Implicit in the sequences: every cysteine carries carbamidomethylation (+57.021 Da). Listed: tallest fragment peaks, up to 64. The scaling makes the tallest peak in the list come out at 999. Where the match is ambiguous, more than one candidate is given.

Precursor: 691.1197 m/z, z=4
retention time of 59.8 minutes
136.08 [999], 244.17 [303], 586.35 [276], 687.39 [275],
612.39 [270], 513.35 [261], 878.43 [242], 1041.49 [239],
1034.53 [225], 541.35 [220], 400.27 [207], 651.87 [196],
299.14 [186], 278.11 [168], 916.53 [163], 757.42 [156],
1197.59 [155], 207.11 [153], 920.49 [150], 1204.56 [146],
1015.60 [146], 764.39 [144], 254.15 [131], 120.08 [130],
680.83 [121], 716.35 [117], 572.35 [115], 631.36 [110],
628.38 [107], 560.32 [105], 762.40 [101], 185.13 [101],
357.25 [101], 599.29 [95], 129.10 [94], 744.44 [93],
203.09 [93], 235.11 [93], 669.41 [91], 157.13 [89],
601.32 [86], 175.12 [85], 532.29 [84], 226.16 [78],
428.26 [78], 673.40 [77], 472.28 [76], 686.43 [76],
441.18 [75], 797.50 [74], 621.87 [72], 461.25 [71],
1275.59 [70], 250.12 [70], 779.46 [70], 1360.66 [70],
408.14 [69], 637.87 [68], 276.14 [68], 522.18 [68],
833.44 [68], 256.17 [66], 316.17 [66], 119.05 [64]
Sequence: RASLLAGKGFAVMALAYYNYEDLPK (secure, 99%)
Mods: none; Molecular formula: C128H197N31O35S; Monoisotopic mass: 2760.4309 Da; Measured neutral mass: 2760.450 Da; Order not fixed by the main ion series: R1-L4, G9-V12, P24-K25
Assignments: imm Y (136.08); y2 (244.17); b12++ (586.35); b14++ (687.39); b6 (612.39); a5 (513.35); y7 (878.43); y8 (1041.49); b5 (541.35); a4 (400.27); b13++ (651.87); int. YN (278.11); int. AY-CO (207.11); y9 (1204.56); y6 (764.39); imm F (120.08); int. LA (185.13); y3 (357.25); y1-H2O (129.10); int. MA (203.09); int. AY (235.11); b7 (669.41); int. LA-CO (157.13); y5 (601.32); y2-H2O (226.16); b4 (428.26); y4 (472.28); int. YYN (441.18); b8 (797.50); y10 (1275.59); int. YN-CO (250.12); b16++ (779.46); int. YED (408.14); int. GFA (276.14); int. NYED (522.18); int. ALA (256.17); int. MAL (316.17)

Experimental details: Species: Homo sapiens. Fragment ions were generated by HCD.